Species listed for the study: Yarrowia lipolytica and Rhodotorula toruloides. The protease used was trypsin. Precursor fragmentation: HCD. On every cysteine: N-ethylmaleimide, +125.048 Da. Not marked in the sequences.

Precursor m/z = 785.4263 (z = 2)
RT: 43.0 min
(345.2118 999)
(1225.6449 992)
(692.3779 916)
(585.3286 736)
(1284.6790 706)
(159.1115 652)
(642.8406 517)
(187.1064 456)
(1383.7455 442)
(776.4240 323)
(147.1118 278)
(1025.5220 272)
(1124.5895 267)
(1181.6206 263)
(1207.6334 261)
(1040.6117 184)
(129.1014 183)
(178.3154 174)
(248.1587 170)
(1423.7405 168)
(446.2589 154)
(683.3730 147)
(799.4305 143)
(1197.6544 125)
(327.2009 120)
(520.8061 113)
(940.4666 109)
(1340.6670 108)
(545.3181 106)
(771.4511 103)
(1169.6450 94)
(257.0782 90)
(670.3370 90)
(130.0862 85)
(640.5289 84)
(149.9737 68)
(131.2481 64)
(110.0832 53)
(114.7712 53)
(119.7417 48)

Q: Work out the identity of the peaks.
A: y1 +K = 147.11, y2 +T = 248.16, y3 +P = 345.21, y4 +T = 446.26, y9 = 1040.61, y9++ = 520.81, y10 +E = 1169.65, y10++ = 585.33, y11 +D = 1284.68, y11++ = 642.84, y12 +V = 1383.75, y12++ = 692.38, b2 +SV = 187.11, b7 = 799.43, b9 +PE = 1025.52, b10 +V = 1124.59, b11 +T = 1225.64, b13 +PT = 1423.74, y1-H2O = 129.10, y1-NH3 = 130.09, y3-H2O = 327.20, y12-H2O++ = 683.37, b11-H2O = 1207.63, a2 = 159.11, p-H2O++ = 776.42

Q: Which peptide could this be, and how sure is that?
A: SVVDEIRPEVTPTK (confidence 99%)

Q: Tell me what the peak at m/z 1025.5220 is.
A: m/z 1025.5220 is identified as b9, representing the first 9 residues (SVVDEIRPE), charge 1+.

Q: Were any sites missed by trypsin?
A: No site was missed.

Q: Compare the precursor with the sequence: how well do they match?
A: Referenced to the computed m/z of 785.4278, the error is -1.9 ppm.

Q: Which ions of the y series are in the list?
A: y1, y2, y3, y4, y9, y10, y11 and y12.